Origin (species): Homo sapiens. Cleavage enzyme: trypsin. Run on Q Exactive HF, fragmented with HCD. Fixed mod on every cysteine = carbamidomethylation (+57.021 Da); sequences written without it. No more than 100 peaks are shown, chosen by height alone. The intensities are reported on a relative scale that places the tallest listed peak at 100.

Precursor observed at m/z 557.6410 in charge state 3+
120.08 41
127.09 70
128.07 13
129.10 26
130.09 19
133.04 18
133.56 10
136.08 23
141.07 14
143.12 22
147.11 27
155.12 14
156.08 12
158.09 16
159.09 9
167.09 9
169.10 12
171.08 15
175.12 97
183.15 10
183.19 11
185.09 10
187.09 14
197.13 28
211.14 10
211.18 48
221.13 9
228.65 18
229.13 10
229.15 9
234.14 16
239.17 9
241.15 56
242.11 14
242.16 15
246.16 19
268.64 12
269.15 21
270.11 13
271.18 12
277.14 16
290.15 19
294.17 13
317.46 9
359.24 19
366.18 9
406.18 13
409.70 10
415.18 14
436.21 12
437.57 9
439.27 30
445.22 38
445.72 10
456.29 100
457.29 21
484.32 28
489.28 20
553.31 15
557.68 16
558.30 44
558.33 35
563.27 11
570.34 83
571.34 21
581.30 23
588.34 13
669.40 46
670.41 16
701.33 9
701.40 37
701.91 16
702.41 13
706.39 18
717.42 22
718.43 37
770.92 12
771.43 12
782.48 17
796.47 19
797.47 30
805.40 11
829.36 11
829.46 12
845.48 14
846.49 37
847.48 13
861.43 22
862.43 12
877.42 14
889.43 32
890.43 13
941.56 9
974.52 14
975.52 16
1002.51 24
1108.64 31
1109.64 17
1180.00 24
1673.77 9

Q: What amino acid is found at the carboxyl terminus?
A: Arginine, R.

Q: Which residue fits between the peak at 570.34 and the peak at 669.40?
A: It works out to 99.06, which fits valine (V) (residue mass 99.07).

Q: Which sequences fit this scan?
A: (+26)-NEHRPASALVNPLAR
P(correct): 90%

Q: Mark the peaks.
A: 456.29 = y4, 175.12 = y1, 570.34 = y5, 669.40 = y6, 445.22 = b8²⁺, 701.40 = y13²⁺, 889.43 = b8, 1108.64 = y11, 439.27 = y4-NH3, 1002.51 = b9, 861.43 = a8, 457.29 = y4 M+1, 571.34 = y5 M+1, 359.24 = y3, 246.16 = y2, 228.65 = y4²⁺, 782.48 = y7, 1109.64 = y11 M+1, 158.09 = y1-NH3, 670.41 = y6 M+1, 701.91 = y13²⁺ M+1, 975.52 = a9 M+1, 553.31 = y5-NH3, 141.07 = b1, 974.52 = a9, 242.11 = a2, 890.43 = b8 M+1, 270.11 = b2, 702.41 = y13²⁺ M+2, 436.21 = b8-H2O²⁺, 862.43 = a8 M+1, 563.27 = b4, 229.13 = y2-NH3, 409.70 = b7²⁺, 445.72 = b8²⁺ M+1, 366.18 = b6²⁺, 229.15 = y4²⁺ M+1

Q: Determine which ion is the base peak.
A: Assignment for m/z 456.29: y4, i.e. the last 4 residues (PLAR), charge 1+.

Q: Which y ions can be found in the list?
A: y1, y2, y3, y4, y5, y6, y7, y11 and y13.

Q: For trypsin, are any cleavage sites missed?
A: None.

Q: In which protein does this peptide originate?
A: Protein transport protein Sec16A (SEC16A, O15027), residues 325 to 339.